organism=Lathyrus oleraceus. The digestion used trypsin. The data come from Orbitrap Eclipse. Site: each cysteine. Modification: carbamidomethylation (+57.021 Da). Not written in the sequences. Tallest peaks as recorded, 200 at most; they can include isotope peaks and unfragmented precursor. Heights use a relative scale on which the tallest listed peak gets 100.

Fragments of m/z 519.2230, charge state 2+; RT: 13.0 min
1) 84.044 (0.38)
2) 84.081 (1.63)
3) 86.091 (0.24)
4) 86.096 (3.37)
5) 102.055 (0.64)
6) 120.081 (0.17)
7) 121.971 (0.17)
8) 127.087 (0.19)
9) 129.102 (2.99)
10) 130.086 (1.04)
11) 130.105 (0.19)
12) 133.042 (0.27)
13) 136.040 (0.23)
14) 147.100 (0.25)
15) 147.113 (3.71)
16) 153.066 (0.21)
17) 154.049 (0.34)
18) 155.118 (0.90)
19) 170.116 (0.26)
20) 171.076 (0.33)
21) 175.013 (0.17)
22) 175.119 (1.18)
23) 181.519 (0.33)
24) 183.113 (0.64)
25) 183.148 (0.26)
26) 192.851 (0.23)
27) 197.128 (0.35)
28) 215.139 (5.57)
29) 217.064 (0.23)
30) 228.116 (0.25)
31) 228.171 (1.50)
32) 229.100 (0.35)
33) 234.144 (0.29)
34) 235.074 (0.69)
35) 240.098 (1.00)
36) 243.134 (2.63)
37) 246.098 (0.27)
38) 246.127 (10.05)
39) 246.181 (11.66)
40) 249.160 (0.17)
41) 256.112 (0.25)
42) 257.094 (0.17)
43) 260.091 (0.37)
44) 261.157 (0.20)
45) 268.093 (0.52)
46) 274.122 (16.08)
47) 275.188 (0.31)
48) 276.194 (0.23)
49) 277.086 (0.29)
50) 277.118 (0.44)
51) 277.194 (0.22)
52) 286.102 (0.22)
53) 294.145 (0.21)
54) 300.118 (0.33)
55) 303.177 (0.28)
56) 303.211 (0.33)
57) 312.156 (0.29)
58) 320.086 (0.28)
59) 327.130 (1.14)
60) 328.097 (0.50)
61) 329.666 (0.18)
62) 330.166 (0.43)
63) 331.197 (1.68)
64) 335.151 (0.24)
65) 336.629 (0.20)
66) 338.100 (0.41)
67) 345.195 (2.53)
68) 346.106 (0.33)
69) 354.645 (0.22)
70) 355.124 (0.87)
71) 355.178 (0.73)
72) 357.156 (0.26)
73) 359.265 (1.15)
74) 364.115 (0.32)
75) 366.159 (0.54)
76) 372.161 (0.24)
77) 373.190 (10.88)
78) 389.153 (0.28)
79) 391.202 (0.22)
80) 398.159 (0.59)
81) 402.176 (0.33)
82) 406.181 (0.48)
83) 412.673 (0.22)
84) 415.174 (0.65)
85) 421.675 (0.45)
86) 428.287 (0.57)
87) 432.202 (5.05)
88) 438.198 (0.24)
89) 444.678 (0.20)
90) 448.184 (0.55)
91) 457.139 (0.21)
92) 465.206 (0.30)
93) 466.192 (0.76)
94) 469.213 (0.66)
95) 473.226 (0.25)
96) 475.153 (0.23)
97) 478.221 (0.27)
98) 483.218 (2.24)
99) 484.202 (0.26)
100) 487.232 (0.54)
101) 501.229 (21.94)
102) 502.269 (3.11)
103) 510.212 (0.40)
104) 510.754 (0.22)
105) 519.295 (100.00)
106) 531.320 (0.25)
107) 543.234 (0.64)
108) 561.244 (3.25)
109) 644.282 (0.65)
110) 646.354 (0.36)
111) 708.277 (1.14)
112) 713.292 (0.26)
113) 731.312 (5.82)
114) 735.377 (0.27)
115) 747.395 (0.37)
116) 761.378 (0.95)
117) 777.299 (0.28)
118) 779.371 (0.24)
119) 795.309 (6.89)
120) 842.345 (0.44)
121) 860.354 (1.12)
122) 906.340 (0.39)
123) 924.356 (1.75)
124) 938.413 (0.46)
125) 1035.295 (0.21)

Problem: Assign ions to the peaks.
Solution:
mz,ion
84.044,imm E-H2O
86.096,imm L/I
102.055,imm E
133.042,imm C(cam)
175.119,y1
215.139,a2
243.134,b2
312.156,b3-H2O
330.166,b3
335.151,y2
346.106,int ESM[Oxidation]-H2O
354.645,y5^2+
364.115,int ESM[Oxidation]
366.159,y6-CH4SO^2+
389.153,y6-H2O^2+
398.159,y6^2+
415.174,y3-NH3
432.202,y3
510.212,parent-H2O^2+
543.234,y4-H2O
561.244,y4
644.282,y5-CH4SO
708.277,y5
731.312,y6-CH4SO
777.299,y6-H2O
795.309,y6
860.354,y7-CH4SO
906.340,y7-H2O
924.356,y7

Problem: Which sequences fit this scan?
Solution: LESM[Oxidation]EPCR [99%]

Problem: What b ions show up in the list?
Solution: b2 and b3.

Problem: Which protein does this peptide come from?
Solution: Cysteine synthase (KIW84_032860, A0A9D5B2F3, Pisum sativum), residues 104 to 111.

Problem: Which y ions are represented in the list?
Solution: y1, y2, y3, y4, y5, y6 and y7.